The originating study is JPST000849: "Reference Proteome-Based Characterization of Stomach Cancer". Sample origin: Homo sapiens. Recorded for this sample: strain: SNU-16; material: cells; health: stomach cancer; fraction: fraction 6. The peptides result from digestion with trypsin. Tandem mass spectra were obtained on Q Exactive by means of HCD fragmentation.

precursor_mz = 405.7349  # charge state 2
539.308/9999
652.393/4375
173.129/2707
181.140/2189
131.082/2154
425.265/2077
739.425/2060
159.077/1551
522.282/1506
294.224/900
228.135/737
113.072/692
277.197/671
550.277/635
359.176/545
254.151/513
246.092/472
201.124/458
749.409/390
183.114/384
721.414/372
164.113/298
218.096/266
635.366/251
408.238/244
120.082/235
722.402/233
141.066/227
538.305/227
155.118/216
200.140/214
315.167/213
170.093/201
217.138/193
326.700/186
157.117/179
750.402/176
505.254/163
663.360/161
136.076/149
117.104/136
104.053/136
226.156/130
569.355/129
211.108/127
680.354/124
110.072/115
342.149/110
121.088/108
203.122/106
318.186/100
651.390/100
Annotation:
mz,ion
181.140,y1
294.224,y2
425.265,y3
539.308,y4
652.393,y5
326.700,y5(2+)
739.425,y6
159.077,b2
164.113,y1-NH3
277.197,y2-NH3
408.238,y3-NH3
522.282,y4-NH3
635.366,y5-NH3
318.186,y5-NH3(2+)
721.414,y6-H2O
722.402,y6-NH3
141.066,b2-H2O
254.151,b3-H2O
131.082,a2
173.129,internal-SI-CO
183.114,internal-SI-H2O
200.140,internal-IN-CO
201.124,internal-SI
218.096,internal-NM-CO
228.135,internal-IN
246.092,internal-NM
315.167,internal-SIN
359.176,internal-INM
104.053,Imm-M
Rank 1: ASINMLR(+6.02)
Est. probability: 99%
Mods: a heavy SILAC label on R7
Molecular formula: C27[13C]6H61N11O10S
Calculated mass: 809.4525 Da
Error: +3.4 ppm
Share of listed intensity explained: 88%
Bonds covered: 6 of 6
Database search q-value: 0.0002
Protein match: Large ribosomal subunit protein uL30 (RPL7, P18124)
Location: 128-134
Species: Homo sapiens
Measured neutral mass: 809.455 Da